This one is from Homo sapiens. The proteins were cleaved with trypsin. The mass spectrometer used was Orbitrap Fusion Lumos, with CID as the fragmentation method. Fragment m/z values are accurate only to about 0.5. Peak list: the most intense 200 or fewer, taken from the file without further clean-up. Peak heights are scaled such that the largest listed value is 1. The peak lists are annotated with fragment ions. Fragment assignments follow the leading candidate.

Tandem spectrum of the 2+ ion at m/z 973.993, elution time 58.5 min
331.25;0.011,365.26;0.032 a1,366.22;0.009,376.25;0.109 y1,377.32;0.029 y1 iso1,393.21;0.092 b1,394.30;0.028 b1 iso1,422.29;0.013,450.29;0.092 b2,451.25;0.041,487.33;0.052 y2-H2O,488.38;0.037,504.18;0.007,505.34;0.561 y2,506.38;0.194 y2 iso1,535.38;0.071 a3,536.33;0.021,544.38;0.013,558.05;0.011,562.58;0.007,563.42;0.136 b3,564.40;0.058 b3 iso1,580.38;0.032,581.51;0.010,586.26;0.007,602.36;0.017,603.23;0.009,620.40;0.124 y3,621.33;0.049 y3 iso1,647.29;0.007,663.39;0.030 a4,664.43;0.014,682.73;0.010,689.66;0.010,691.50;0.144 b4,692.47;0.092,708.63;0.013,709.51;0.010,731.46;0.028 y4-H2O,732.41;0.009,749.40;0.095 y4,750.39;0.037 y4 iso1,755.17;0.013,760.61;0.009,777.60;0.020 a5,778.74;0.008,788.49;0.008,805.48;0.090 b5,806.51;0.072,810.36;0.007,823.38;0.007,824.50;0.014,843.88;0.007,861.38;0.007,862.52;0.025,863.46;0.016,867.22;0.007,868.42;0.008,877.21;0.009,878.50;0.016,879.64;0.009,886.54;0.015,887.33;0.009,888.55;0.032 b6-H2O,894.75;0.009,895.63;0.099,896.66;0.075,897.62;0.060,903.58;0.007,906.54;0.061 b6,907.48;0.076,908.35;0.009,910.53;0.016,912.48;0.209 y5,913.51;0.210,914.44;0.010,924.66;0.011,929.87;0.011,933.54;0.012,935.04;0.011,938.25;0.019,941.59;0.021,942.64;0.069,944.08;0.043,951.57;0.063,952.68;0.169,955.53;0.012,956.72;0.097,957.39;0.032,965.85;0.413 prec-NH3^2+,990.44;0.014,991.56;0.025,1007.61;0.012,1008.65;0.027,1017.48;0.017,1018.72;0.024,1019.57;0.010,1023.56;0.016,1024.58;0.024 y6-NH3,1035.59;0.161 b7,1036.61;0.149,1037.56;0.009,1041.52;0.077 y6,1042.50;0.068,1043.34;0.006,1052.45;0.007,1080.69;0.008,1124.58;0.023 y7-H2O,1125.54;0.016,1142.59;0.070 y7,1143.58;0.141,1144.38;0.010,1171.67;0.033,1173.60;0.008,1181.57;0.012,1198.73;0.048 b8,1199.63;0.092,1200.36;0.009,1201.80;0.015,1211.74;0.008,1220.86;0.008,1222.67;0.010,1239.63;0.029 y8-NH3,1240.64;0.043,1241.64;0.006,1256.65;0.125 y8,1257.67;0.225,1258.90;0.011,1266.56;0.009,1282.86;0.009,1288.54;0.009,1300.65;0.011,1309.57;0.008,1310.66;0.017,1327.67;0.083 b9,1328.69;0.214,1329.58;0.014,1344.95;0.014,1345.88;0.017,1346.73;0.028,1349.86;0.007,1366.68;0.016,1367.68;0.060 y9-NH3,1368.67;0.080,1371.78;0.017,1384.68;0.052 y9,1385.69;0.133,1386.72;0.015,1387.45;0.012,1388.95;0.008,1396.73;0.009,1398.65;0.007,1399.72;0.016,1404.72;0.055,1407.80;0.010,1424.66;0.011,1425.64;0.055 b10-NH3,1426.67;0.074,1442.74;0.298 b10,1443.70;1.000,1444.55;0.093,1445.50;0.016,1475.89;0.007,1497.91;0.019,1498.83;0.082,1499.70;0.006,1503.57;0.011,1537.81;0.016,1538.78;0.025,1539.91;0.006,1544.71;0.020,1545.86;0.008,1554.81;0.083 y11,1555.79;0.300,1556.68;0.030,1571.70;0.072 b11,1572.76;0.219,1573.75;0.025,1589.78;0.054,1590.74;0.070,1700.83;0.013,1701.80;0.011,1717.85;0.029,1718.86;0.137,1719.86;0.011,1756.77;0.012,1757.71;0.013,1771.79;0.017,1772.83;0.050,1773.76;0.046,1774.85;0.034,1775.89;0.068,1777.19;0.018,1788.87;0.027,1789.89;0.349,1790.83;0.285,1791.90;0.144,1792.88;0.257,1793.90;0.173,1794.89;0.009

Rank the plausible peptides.
[+229.1629]-YGLQNTEYEDEK[+229.1629]
Conf.: 99%
Competing matches: -

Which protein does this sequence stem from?
Angiogenic factor with G patch and FHA domains 1 (AGGF1, Q8N302), residues 569 to 580.

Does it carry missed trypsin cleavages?
Missed sites: 0.

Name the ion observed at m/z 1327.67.
For m/z 1327.67, the assignment is b9: the first 9 residues (YGLQNTEYE), charge 1+.

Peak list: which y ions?
y1, y2, y3, y4, y5, y6, y7, y8, y9 and y11.